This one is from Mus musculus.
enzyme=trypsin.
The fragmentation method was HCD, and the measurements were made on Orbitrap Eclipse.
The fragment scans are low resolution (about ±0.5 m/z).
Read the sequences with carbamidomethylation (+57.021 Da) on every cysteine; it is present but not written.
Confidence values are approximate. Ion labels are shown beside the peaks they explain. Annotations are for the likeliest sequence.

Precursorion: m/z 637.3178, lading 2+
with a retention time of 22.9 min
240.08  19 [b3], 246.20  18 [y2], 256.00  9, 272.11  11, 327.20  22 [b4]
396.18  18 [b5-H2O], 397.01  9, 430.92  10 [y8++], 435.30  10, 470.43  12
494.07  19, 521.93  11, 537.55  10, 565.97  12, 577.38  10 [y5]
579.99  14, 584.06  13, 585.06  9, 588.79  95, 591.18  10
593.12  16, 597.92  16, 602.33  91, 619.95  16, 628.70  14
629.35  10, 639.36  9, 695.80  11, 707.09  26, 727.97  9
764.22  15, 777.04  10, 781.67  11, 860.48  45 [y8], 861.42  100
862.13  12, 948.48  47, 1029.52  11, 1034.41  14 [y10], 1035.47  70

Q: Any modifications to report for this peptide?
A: None.

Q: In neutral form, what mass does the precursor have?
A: 1272.621 Da, found by subtracting 1.00728 from the m/z and multiplying the difference by 2.

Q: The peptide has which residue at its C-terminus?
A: Lysine, K.

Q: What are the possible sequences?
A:
#1 APASSPSVSEDVK	very high

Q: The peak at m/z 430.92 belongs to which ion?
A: At m/z 430.92: y8++, corresponding to the last 8 residues (PSVSEDVK), charge 2+.

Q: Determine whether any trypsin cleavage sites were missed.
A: Missed sites: 0.

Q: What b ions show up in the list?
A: b3 and b4.